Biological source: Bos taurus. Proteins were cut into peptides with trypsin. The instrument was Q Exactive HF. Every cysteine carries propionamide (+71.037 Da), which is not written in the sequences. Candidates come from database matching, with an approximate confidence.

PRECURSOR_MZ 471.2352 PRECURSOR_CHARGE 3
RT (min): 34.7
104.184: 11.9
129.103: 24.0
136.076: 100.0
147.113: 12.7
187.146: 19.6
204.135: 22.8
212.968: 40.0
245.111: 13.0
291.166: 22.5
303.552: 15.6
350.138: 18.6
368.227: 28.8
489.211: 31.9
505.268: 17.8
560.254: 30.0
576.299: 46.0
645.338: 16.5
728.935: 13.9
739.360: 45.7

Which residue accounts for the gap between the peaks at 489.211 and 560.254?
The interval measures 71.043 and matches alanine (A), residue mass 71.037.

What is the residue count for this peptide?
Its length is 13 residues.

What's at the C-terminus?
That is lysine (K).

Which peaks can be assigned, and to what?
mz,ion
147.113,y1+
204.135,y2+
291.166,y3+
505.268,y5+
576.299,y6+
739.360,y7+
489.211,b4+
560.254,b5+
129.103,y1-H2O+
350.138,YAD internal
136.076,imm(Y)

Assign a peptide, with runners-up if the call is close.
VQNM(+15.99)ALYADVSGK
Estimated confidence: firm, 99%

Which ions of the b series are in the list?
b4 and b5.

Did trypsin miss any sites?
Zero missed sites.